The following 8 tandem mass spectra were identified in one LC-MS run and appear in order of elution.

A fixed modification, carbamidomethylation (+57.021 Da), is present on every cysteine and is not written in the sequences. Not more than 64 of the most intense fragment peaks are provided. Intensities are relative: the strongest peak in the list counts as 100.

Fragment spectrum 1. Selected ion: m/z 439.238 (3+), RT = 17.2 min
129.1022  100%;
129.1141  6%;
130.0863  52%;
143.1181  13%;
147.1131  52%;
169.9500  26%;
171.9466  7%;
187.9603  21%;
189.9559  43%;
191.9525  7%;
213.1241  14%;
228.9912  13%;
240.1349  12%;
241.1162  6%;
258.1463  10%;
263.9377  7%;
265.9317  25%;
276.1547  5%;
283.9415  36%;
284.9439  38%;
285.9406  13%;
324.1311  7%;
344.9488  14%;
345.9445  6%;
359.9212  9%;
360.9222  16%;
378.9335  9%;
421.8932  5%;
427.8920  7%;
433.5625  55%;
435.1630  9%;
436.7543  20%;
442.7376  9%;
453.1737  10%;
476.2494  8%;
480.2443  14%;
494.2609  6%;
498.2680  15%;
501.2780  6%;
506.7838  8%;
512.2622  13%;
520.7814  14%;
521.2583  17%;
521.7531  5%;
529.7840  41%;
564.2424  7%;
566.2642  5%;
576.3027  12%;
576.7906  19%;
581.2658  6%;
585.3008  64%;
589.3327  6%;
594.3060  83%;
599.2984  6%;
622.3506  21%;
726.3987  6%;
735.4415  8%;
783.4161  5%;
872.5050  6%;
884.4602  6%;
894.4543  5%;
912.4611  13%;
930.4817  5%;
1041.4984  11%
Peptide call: KEAEHIKGFEK
Reliability: very high
Mods: none; Chemical formula: C59H94N16O18; Explained intensity: 50%; Bond coverage: 6 of 10; Order not shown by the fragments: E4-K7, G8-F9
Explained peaks: 147.11 [y1] | 276.15 [y2] | 480.24 [y4] | 494.26 [y8(2+)] | 529.78 [y9(2+)] | 594.31 [y10(2+)] | 258.15 [b2] | 520.78 [b9(2+)] | 585.30 [b10(2+)] | 129.10 [y1-H2O] | 130.09 [y1-NH3] | 240.13 [b2-H2O] | 241.12 [b2-NH3] | 512.26 [b9-NH3(2+)] | 576.30 [b10-H2O(2+)] | 576.79 [b10-NH3(2+)] | 433.56 [precursor-NH3(3+)]

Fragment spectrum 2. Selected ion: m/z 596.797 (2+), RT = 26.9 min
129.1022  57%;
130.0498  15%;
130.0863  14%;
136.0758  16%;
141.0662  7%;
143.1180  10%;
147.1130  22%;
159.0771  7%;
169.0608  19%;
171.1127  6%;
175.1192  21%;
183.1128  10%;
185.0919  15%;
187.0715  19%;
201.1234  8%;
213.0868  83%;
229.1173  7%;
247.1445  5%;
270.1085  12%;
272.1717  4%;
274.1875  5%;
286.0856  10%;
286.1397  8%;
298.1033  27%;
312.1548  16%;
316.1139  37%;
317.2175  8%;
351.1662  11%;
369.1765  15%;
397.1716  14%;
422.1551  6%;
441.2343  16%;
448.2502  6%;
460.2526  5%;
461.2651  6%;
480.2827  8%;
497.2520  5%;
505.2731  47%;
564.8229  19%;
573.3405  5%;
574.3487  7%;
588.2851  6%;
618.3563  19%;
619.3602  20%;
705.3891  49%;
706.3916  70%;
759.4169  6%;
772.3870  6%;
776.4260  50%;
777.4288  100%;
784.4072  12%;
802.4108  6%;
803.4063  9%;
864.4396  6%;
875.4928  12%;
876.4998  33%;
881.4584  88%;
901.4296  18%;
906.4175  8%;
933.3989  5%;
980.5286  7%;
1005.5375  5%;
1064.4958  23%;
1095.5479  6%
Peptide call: KYEEYYGIK
Reliability: high
Mods: none; Chemical formula: C57H81N11O17; Explained intensity: 15%; Bond coverage: 7 of 8; Order not shown by the fragments: E4-Y5
Explained peaks: 147.11 [y1] | 317.22 [y3] | 480.28 [y4] | 772.39 [y6] | 901.43 [y7] | 1064.50 [y8] | 933.40 [b7] | 129.10 [y1-H2O] | 130.09 [y1-NH3] | 588.29 [precursor-NH3(2+)] | 136.08 [imm(Y)]

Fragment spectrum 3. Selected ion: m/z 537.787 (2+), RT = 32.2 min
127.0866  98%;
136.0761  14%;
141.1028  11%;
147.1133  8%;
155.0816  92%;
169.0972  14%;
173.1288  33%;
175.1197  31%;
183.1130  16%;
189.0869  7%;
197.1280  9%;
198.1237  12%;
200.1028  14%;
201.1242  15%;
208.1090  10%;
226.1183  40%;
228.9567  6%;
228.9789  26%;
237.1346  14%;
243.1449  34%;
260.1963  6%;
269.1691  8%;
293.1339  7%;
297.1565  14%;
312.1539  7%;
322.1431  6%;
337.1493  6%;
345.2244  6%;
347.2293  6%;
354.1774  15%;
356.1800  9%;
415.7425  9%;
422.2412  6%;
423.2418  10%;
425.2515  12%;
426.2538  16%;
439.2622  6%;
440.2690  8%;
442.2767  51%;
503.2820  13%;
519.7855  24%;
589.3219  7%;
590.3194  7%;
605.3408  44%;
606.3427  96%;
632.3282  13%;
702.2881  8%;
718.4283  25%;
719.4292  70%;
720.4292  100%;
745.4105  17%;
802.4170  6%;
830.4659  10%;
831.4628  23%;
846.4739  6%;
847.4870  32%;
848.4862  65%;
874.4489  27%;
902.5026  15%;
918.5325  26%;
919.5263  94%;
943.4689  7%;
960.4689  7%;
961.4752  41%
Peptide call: LSEIENEIK
Reliability: high
Mods: none; Chemical formula: C46H79N11O18; Explained intensity: 14%; Bond coverage: 7 of 8; Order not shown by the fragments: N6-E7
Explained peaks: 147.11 [y1] | 260.20 [y2] | 503.28 [y4] | 632.33 [y5] | 745.41 [y6] | 874.45 [y7] | 961.48 [y8] | 201.12 [b2] | 943.47 [y8-H2O] | 183.11 [b2-H2O] | 312.15 [b3-H2O] | 173.13 [a2]
Probably co-isolated: GPAQIYPAVR, charge 2, m/z 536.30; its peaks: 155.08 [b2] | 175.12 [y1] | 226.12 [b3] | 345.22 [y3] | 354.18 [b4] | 442.28 [y4] | 605.34 [y5] | 718.43 [y6]

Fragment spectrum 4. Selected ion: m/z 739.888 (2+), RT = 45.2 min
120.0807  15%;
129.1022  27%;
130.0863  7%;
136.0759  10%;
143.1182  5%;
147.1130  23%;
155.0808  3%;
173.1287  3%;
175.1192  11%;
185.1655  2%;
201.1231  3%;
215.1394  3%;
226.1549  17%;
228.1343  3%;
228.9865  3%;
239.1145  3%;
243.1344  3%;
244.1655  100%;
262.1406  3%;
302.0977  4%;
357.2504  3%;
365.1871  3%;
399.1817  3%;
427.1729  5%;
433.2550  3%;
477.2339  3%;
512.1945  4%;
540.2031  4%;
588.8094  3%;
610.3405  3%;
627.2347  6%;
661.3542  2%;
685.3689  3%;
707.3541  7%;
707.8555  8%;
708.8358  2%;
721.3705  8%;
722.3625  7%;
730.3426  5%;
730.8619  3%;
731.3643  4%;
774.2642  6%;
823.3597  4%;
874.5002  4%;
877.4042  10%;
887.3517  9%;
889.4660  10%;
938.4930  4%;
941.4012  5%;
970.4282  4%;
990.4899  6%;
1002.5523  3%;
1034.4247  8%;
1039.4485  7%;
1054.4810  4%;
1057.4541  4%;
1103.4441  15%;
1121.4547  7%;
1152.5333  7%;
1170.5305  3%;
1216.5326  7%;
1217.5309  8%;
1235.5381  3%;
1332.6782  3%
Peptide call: RYLPMIDISQDK
Reliability: high
Mods: none; Chemical formula: C65H107N17O20S; Explained intensity: 20%; Bond coverage: 6 of 11; Order not shown by the fragments: R1-L3, P4-M5, I6-D7, S9-Q10
Explained peaks: 147.11 [y1] | 262.14 [y2] | 477.23 [y4] | 433.26 [b3] | 661.35 [b5] | 889.47 [b7] | 1002.55 [b8] | 1332.68 [b11] | 129.10 [y1-H2O] | 130.09 [y1-NH3] | 136.08 [imm(Y)]

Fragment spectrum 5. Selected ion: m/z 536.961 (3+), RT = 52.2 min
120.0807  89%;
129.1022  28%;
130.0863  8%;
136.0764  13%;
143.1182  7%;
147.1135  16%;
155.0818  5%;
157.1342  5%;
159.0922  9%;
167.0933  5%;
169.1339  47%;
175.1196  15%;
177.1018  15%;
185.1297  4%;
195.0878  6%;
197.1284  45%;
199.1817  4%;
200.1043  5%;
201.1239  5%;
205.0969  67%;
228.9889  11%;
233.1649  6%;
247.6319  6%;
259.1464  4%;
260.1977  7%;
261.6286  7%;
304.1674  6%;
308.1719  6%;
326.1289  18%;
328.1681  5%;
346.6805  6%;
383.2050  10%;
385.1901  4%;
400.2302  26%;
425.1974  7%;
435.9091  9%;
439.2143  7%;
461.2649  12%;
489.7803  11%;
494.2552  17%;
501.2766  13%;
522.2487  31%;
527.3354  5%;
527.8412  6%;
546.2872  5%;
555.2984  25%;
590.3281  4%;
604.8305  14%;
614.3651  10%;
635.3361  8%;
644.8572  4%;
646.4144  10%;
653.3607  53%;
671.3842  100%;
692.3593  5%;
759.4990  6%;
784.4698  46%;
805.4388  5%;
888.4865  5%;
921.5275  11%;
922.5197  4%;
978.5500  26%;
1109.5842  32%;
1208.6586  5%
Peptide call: FGVPVMGHIGLTPQR
Reliability: very high
Mods: none; Chemical formula: C73H117N21O18S; Explained intensity: 78%; Bond coverage: 12 of 14; Order not shown by the fragments: F1-G2, P13-Q14
Explained peaks: 175.12 [y1] | 400.23 [y3] | 501.28 [y4] | 614.37 [y5] | 671.38 [y6] | 784.47 [y7] | 921.53 [y8] | 461.26 [y8(2+)] | 978.55 [y9] | 489.78 [y9(2+)] | 1109.58 [y10] | 555.30 [y10(2+)] | 1208.66 [y11] | 604.83 [y11(2+)] | 653.36 [y12(2+)] | 435.91 [y12(3+)] | 205.10 [b2] | 304.17 [b3] | 546.29 [y10-H2O(2+)] | 383.21 [b4-H2O] | 644.86 [b13-H2O(2+)] | 177.10 [a2] | 167.09 [int. GH-CO] | 169.13 [int. VP-CO] | 195.09 [int. GH] | 197.13 [int. VP] | 308.17 [int. GHI] | 326.13 [int. MGH] | 328.17 [int. PVM] | 385.19 [int. PVMG] | 425.20 [int. VMGH] | 439.21 [int. MGHI] | 522.25 [int. PVMGH] | 635.34 [int. PVMGHI] | 120.08 [imm(F)]

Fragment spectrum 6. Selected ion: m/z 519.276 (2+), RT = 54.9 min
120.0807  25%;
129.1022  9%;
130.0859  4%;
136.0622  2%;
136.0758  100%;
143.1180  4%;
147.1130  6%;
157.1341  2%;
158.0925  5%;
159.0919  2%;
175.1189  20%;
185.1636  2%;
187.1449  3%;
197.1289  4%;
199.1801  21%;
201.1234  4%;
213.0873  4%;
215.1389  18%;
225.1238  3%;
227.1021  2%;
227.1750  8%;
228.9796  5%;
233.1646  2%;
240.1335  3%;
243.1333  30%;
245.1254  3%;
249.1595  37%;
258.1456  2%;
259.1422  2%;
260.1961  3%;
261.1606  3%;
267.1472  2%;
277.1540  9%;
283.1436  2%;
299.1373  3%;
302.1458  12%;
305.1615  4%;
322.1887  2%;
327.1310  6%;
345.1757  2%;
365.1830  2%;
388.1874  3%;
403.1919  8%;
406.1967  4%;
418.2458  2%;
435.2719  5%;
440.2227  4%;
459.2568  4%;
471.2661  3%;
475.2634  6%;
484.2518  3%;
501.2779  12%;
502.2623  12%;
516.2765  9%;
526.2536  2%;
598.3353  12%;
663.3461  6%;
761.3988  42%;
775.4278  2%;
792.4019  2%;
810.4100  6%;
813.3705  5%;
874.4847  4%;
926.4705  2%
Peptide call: YIYYIFR
Reliability: very high
Mods: none; Chemical formula: C54H72N10O11; Explained intensity: 51%; Bond coverage: 6 of 6; Order not shown by the fragments: none
Explained peaks: 175.12 [y1] | 322.19 [y2] | 435.27 [y3] | 598.34 [y4] | 761.40 [y5] | 874.48 [y6] | 277.15 [b2] | 440.22 [b3] | 158.09 [y1-NH3] | 305.16 [y2-NH3] | 418.25 [y3-NH3] | 259.14 [b2-H2O] | 249.16 [a2] | 233.16 [int. IF-CO] | 261.16 [int. IF] | 120.08 [imm(F)] | 136.08 [imm(Y)]

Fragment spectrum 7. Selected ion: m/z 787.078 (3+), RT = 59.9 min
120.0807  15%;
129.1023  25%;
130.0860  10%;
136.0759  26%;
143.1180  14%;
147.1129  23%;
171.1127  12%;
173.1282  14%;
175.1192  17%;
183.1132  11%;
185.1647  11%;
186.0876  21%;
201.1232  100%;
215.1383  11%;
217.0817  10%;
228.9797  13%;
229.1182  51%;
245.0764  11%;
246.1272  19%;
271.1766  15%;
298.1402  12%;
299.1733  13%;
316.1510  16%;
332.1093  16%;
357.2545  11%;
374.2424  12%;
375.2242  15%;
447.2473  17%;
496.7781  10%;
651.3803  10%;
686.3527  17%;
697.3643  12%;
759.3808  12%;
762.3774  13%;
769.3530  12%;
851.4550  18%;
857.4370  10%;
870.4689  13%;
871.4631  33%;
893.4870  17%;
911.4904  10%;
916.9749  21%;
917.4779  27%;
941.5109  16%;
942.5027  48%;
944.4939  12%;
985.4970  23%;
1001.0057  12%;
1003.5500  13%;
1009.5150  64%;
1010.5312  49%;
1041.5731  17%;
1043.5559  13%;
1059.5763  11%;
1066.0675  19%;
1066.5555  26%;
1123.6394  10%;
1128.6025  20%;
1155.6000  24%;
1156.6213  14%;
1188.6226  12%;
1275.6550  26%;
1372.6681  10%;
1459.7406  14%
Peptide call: DIIGQMELDEVLSKREEINK
Reliability: high
Mods: none; Chemical formula: C100H171N27O36S; Explained intensity: 33%; Bond coverage: 7 of 19; Order not shown by the fragments: D1-I2, G4-Q5, E7-L12, S13-E17, I18-N19
Explained peaks: 147.11 [y1] | 374.24 [y3] | 1003.55 [y8] | 851.46 [y14(2+)] | 916.97 [y15(2+)] | 1009.52 [y17(2+)] | 229.12 [b2] | 129.10 [y1-H2O] | 130.09 [y1-NH3] | 1001.01 [y17-NH3(2+)] | 769.35 [b7-H2O] | 201.12 [a2] | 299.17 [int. IGQ] | 917.48 [y15(2+)+i]

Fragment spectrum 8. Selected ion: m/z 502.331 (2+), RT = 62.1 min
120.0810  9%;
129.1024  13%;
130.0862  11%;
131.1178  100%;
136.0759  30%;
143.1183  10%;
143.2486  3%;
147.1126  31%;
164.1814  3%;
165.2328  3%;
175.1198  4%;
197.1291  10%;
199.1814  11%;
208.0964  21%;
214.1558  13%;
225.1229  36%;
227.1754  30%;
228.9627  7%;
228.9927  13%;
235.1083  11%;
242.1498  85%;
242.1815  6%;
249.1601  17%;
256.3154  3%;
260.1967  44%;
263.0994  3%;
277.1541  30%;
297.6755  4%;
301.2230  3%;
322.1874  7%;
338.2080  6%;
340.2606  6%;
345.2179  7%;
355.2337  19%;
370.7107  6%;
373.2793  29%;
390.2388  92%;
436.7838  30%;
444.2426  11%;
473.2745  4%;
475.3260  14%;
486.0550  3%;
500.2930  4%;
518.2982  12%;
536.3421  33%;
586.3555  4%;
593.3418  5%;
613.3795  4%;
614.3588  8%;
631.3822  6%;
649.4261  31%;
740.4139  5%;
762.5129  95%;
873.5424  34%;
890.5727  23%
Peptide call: LQLLYIIK
Reliability: very high
Mods: none; Chemical formula: C50H86N10O11; Explained intensity: 70%; Bond coverage: 7 of 7; Order not shown by the fragments: none
Explained peaks: 147.11 [y1] | 260.20 [y2] | 373.28 [y3] | 536.34 [y4] | 649.43 [y5] | 762.51 [y6] | 890.57 [y7] | 242.15 [b2] | 355.23 [b3] | 631.38 [b5] | 129.10 [y1-H2O] | 130.09 [y1-NH3] | 873.54 [y7-NH3] | 225.12 [b2-NH3] | 338.21 [b3-NH3] | 614.36 [b5-NH3] | 214.16 [a2] | 199.18 [int. LL-CO] | 227.18 [int. LL] | 249.16 [int. LY-CO] | 277.15 [int. LY] | 390.24 [int. LLY] | 518.30 [int. QLLY] | 136.08 [imm(Y)]

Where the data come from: Sample details: organism: Metallosphaera javensis; material: whole cells; treatment: none (host monoculture). Digestion protease: trypsin. Mass spectrometer Orbitrap Exploris 480, fragmentation HCD.